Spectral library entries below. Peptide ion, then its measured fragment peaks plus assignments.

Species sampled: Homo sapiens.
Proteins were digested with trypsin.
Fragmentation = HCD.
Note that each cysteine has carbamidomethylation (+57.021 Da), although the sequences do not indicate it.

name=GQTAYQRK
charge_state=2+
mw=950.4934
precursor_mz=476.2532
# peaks
766.420; I=47 y6
727.039; I=3
665.375; I=44 y5
638.328; I=13
594.338; I=49 y4
550.990; I=3
549.236; I=3
537.276; I=6
467.743; I=19 p-NH3 2+
467.249; I=25 p-H2O 2+
466.241; I=11
458.737; I=23
458.207; I=3
450.723; I=3
450.227; I=4
449.734; I=6
441.373; I=3
439.233; I=15 y7-NH3 2+
431.273; I=17 y3
430.226; I=6
414.248; I=3 y3-NH3
394.178; I=3
383.713; I=28 y6 2+
374.710; I=11 y6-H2O 2+
340.163; I=5 b4-H2O
333.190; I=13 y5 2+
312.167; I=3
303.214; I=5 y2
297.671; I=4 y4 2+
295.139; I=5
288.134; I=3
287.136; I=18 b3
275.125; I=9
270.108; I=5 b3-NH3
269.124; I=13 b3-H2O
247.130; I=4
245.013; I=2
244.166; I=5
241.131; I=4
240.133; I=3
211.434; I=3
189.279; I=2
188.374; I=2
186.087; I=84 b2
183.691; I=3
169.061; I=56 b2-NH3
158.092; I=4 a2
153.163; I=2
152.035; I=11
151.695; I=2
147.424; I=2
147.113; I=6 y1
146.064; I=2
145.097; I=5
141.066; I=14
136.076; I=9 Y immonium
130.087; I=4 y1-NH3
129.102; I=20 y1-H2O
129.066; I=29
127.087; I=3
110.072; I=100
104.053; I=5
102.056; I=12
101.108; I=3 K immonium
93.045; I=2
91.913; I=6
84.081; I=33 K-NH3 immonium
84.045; I=23 Q-NH3 immonium
83.061; I=3
75.056; I=59
74.061; I=2 T immonium
72.081; I=3
70.701; I=2
70.066; I=6
//
ID confidence: 0.99

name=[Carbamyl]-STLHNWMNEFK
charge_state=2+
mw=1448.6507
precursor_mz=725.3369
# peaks
1183.565; I=7
1157.469; I=11
1156.442; I=14
1113.479; I=11
1112.533; I=7
1105.488; I=43 y8
1088.466; I=7 y8-NH3
1055.563; I=21
1053.529; I=7
1051.536; I=21
1027.443; I=10 b8
1008.448; I=7
968.428; I=58 y7
952.407; I=7
937.491; I=8
932.450; I=7
913.396; I=9 b7
905.414; I=7
892.498; I=8
879.427; I=9
873.449; I=7
871.975; I=7
854.388; I=34 y6
837.373; I=11
823.456; I=10
819.354; I=12
812.311; I=7
803.754; I=10
803.420; I=12
803.085; I=8
782.357; I=19 b6
779.426; I=11
774.385; I=14
770.414; I=8
754.364; I=8 a6
716.825; I=10 p-NH3 2+
710.374; I=23
704.840; I=13
704.327; I=30
703.820; I=27
695.324; I=7
669.321; I=11
668.300; I=18 y5
661.297; I=45
660.818; I=9 y10 2+ iso1
660.318; I=8 y10 2+
640.819; I=15
640.318; I=15
632.315; I=7
625.847; I=10
620.319; I=9
610.279; I=9
609.792; I=8 y9 2+
609.324; I=7
596.279; I=22 b5
577.260; I=9
553.251; I=36 y8 2+
537.266; I=17 y4
482.237; I=20 b4
454.239; I=7 a4
439.230; I=8
430.191; I=14
407.267; I=7
405.212; I=10 y3-H2O
395.231; I=13
345.176; I=7 b3
327.167; I=9 b3-H2O
297.156; I=7
294.181; I=70 y2
276.171; I=9 y2-H2O
252.110; I=12 int. HN
251.151; I=8 int. LH
244.166; I=13
244.093; I=13 int. NE
235.121; I=12
232.092; I=11 b2
228.135; I=7
217.082; I=7
214.118; I=12
214.083; I=43 b2-H2O
201.124; I=8
196.072; I=9
185.093; I=7
183.150; I=9
183.113; I=7
173.129; I=7
173.056; I=8
171.113; I=8
159.092; I=9 W immonium
155.082; I=9
147.113; I=70 y1
143.118; I=8
136.076; I=37
130.086; I=39 y1-NH3
129.102; I=71 y1-H2O
120.081; I=100 F immonium
110.072; I=98 H immonium
104.053; I=10 M immonium
102.055; I=22 E immonium
101.072; I=12
//
ID confidence: 0.99

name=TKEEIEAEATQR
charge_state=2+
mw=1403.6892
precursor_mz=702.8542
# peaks
1175.551; I=39 y10
1158.545; I=2
1046.505; I=16 y9
1045.566; I=2
939.437; I=2
918.486; I=6
917.462; I=16 y8
854.435; I=12
804.379; I=22 y7
730.359; I=2 b6
694.346; I=7 p-NH3 2+
693.842; I=6 p-H2O 2+
693.343; I=2
681.327; I=2
675.341; I=16 y6
672.321; I=3
652.331; I=6 y11 2+
648.306; I=16
624.389; I=2
608.603; I=2
604.305; I=8 y5
601.318; I=8 b5
542.767; I=100 b10-H2O 2+
533.761; I=3
488.238; I=6 b4
475.263; I=8 y4
427.725; I=8
426.207; I=2
374.241; I=2
359.192; I=10 b3
341.184; I=2 b3-H2O
303.177; I=2 y2
286.140; I=2
260.195; I=2
231.097; I=11
230.150; I=25 b2
203.103; I=10
201.188; I=2
175.119; I=6 y1
168.959; I=1
168.900; I=1
147.113; I=7
144.639; I=1
129.102; I=38
116.368; I=1
//
ID confidence: 0.99